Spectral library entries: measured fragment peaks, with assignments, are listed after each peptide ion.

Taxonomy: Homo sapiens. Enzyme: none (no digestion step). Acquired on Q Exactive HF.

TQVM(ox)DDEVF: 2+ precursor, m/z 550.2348
83.667 18
83.680 37
84.045 6 immonium E-H2O
84.081 18
86.097 51
89.061 5
102.056 3 immonium E
107.132 3
110.072 5
120.081 100 immonium F
129.103 40
130.721 9
130.732 13
130.748 38
130.758 15
133.086 6
136.076 26
166.087 91 y1+
173.129 9
182.082 9
185.129 8
185.165 7
197.165 4
201.124 10
210.498 7
213.160 3
230.114 10 b2+
233.165 11
242.187 3
246.182 5
253.173 3
261.160 24
265.155 3 y2+
279.135 8
290.171 6
296.125 6
302.117 10
329.183 11 b3+
374.244 13
427.033 4
475.105 4
476.218 4 b4+
507.142 9 int M(ox)DDE
522.993 6
606.208 9
629.329 5
629.666 10
640.296 6
691.122 4
706.272 5 b6+
773.611 4
787.918 12
817.302 8 b7-H2O+
835.317 15 b7+
854.494 3
858.492 10
1000.606 6
1051.044 5
1063.726 5
1082.646 8
1099.682 25
1246.615 5
1359.694 9
1487.786 5
How sure: 0.99

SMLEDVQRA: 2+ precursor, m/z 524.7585
74.061 6
83.100 8
83.180 5
83.664 38
83.677 58
83.684 36
84.081 10
86.097 63 immonium L/I
90.604 4
93.162 6
108.351 5
111.531 4
116.522 4
120.081 21
129.103 7
130.708 9
130.721 20
130.733 30
130.742 46
130.750 21
130.757 35
130.767 4
136.076 36
137.369 5
138.640 4
143.082 61
148.553 5
157.134 4
165.055 10
166.086 21
182.082 30
191.085 65 a2+
193.098 9
199.925 5
210.848 7
210.858 7
212.149 5
215.139 8
219.080 54 b2+
239.103 19
239.535 5
243.134 7
277.119 16
283.128 5
286.140 5
366.776 5
374.219 13 y3+
385.065 5
391.729 6
396.685 5
401.224 6
406.295 5
473.284 33 y4+
522.968 9
522.998 11
588.310 80 y5+
664.056 5
717.352 100 y6+
740.436 9
754.482 12
810.450 13
830.436 84 y7+
840.145 9
980.650 9
How sure: 0.99

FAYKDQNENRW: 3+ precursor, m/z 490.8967
105.178 3
110.072 5
119.669 3
120.081 100 immonium F
129.103 32
130.720 5
130.734 9
130.745 22
130.757 9
136.076 14 immonium Y
137.375 3
165.055 4
182.081 5
185.165 9
191.118 19 a2+
200.103 8
207.114 7
210.523 5
213.160 5
219.113 7 b2+
222.524 2
235.120 6
244.128 3 int KD
261.091 15
279.101 7
279.134 19
292.131 3
292.166 6 int YK
313.188 3
342.202 5
365.146 6
417.727 5
425.730 4
452.219 3
463.486 3
475.242 11 y3+
482.272 18
493.713 3
522.977 5
536.748 4 y8-NH3++
545.758 4
597.319 4
604.283 6 y4+
607.147 3
618.279 4 y9-NH3++
627.290 8
650.307 3
662.309 5 y10++
662.810 10
668.357 4
669.355 8
718.328 11 y5+
730.353 5
747.433 5
781.436 4
782.446 17
829.360 6 y6-NH3+
844.487 7
846.382 9 y6+
944.386 4 y7-NH3+
961.411 43 y7+
1089.508 24 y8+
1195.631 9
1252.570 29 y9+
How sure: 0.99

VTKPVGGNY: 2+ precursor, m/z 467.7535
70.066 5 immonium P
72.082 68 immonium V
83.686 14
83.695 19
83.701 14
84.082 8 immonium K-NH3
86.097 2
87.056 6 immonium N
105.189 4
120.081 10
128.107 15
130.747 5
130.761 8
130.770 16
130.777 10
130.783 8
130.790 6
136.076 100 immonium Y
165.055 11
169.134 6 int PV-CO
173.129 24 a2+
182.082 33 y1+
197.130 2 int PV
201.124 15 b2+
202.812 2
210.977 3
211.300 3
211.312 4
216.009 2
230.150 6 int TK
257.197 38
258.019 5
284.035 4
286.439 2
290.113 2
322.425 2
358.715 2
365.147 2
425.215 8 int PVGGN
426.199 10
439.268 3
449.829 9
462.222 3
472.757 2
473.239 2
523.084 4
553.311 4
554.294 6
606.289 22 y6+
629.364 7
631.214 2
638.731 2
656.253 2
675.899 2
717.359 4 y7-NH3+
734.388 10 y7+
753.430 2 b8+
754.411 8
776.432 2
835.424 3 y8+
835.439 6
889.477 11
911.463 3
1040.506 2
How sure: 0.99

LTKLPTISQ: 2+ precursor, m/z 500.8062
70.066 26 immonium P
72.082 27
74.061 4 immonium T
83.668 5
83.676 25
84.045 15 immonium Q-NH3
84.082 23 immonium K-NH3
86.097 100 immonium L/I
87.045 5
89.060 11
102.056 7
120.081 29
123.081 5
129.103 64
130.050 19 y1-NH3+
130.730 6
130.743 20
130.754 10
132.102 4
133.086 10
136.062 5
136.076 23
147.077 44 y1+
147.113 4
157.134 7
165.055 5
171.113 5
173.129 4 int IS-CO
184.074 4
185.129 7
186.087 7
187.108 6
187.145 11 a2+
199.072 5
199.181 4
200.139 7
201.124 15 int IS
215.140 11 b2+
216.098 6 y2-H2O+
217.083 18 y2-NH3+
219.136 11
234.109 53 y2+
242.151 4
246.145 5
246.182 5
294.181 4 int LPT-H2O
312.192 8 int LPT
343.235 5 b3+
363.156 16
371.192 5
438.308 7 b4-H2O+
456.319 20 b4+
522.970 6
527.284 4 y5-H2O+
545.294 19 y5+
571.320 12
636.411 8 b6-H2O+
654.419 11 b6+
684.406 6
727.446 5
755.443 19
786.475 8 y7+
901.545 12
1000.621 34
How sure: 0.99

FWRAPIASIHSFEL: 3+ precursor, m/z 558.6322
120.081 55 immonium F
129.103 5
130.718 4
130.740 5
130.745 8
130.751 14
130.754 11
130.758 8
130.767 15
131.034 17
132.102 39 y1+
133.086 22
136.076 5
182.081 6
188.071 6
197.129 4
215.128 100
225.098 7 int HS
243.134 13 y2-H2O+
259.154 20
294.159 6
296.197 8
303.181 27
314.208 6
329.150 9
338.182 6 int SIH
347.207 19
359.175 8
386.219 6 b6++
390.179 7
391.233 9
523.009 4
523.312 29
561.294 22 b4+
576.330 4
590.829 5
624.836 10 b11-H2O++
630.351 30 a5+
634.346 7
658.346 55 b5+
693.378 4
698.871 5
743.430 59
743.435 5 a6+
759.452 26
759.455 5
762.893 5 b13-H2O++
771.430 16 b6+
771.899 6 b13++
787.435 6
832.417 5 y7+
895.511 4
903.457 14 y8+
929.499 8 b8+
1014.589 24 a9+
1042.585 46 b9+
1179.633 31 b10+
1248.668 37 b11-H2O+
1266.675 44 b11+
1395.727 32 b12-H2O+
1514.775 10
1524.770 4 b13-H2O+
1542.783 46 b13+
1672.989 5
How sure: 0.99